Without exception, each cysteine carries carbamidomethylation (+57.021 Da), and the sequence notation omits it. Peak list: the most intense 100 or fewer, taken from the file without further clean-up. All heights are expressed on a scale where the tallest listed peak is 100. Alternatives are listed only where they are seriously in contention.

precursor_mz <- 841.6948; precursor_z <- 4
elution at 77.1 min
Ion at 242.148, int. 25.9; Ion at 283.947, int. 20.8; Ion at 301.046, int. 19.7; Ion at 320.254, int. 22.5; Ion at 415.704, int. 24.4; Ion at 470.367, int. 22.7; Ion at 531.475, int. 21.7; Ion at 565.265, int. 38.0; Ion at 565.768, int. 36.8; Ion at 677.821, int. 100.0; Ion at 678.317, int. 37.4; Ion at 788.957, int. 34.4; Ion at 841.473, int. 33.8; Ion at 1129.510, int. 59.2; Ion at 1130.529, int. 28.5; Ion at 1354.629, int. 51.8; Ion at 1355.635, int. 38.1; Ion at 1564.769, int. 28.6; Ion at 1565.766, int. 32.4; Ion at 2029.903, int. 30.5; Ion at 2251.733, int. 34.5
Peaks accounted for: 1129.510 y(11), 565.265 y(11)(2+), 1354.629 y(14) +PGA, 677.821 y(14)(2+), 1564.769 y(16) +PL, 242.148 int IQ, 565.768 y(11)(2+) M+1, 678.317 y(14)(2+) M+1, 1355.635 y(14) M+1, 1565.766 y(16) M+1
Suggested sequence: LDIQSQPGLGTHIVVQIPLPGAPHESSTSAASR (prob. 0.60); another sequence or form (prob. 0.40)
Precursor neutral mass: 3362.750 Da

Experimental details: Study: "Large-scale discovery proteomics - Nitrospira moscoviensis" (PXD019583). The sample material stems from Nitrospira moscoviensis. Proteins were subjected to digestion with trypsin. Source instrument: Q Exactive.